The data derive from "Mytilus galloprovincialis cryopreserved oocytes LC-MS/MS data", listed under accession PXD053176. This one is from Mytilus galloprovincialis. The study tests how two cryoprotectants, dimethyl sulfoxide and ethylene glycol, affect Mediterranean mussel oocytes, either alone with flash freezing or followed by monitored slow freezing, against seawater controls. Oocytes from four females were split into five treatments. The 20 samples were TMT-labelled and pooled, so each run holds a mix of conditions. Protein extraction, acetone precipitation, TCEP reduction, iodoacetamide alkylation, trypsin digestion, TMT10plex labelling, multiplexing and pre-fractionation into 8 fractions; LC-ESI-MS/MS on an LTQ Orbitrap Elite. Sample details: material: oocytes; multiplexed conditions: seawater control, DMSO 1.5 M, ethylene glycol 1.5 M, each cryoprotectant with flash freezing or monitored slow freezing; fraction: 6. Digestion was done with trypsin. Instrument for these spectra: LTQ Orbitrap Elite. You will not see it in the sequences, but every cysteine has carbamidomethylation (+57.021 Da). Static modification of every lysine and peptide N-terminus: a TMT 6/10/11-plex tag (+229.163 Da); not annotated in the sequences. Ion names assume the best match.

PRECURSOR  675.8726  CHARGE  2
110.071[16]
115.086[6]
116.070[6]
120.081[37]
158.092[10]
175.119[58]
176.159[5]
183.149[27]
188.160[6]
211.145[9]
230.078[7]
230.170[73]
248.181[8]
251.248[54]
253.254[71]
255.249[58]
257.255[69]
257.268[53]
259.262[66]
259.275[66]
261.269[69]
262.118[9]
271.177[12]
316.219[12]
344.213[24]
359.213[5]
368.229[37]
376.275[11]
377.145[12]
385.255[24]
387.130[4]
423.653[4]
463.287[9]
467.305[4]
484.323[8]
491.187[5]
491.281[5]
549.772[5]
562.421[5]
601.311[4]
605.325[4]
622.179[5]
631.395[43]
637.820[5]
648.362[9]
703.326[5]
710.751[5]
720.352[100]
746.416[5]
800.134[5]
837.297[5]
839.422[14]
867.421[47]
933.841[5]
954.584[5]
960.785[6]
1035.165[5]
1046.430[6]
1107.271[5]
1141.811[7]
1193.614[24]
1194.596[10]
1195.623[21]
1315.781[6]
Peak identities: 720.35 [b4], 230.17 [intact tag], 175.12 [y1], 867.42 [b5], 631.40 [y5], 368.23 [y3-NH3], 120.08 [F immonium], 344.21 [b1], 385.26 [y3], 839.42 [a5], 377.15 [int. FND], 316.22 [a1], 271.18 [y2-NH3], 158.09 [y1-NH3], 463.29 [a2], 484.32 [y4], 491.28 [b2], 746.42 [y6], 703.33 [b4-NH3], 605.33 [b3]
Possible peptides:
* NFNDFVPLR | confident, 99%
PTMs: only the fixed ones; Chemical formula: C60[13C]4H96N15[15N]O16; Calculated monoisotopic mass: 1349.7295 Da; Intensity explained: 41%; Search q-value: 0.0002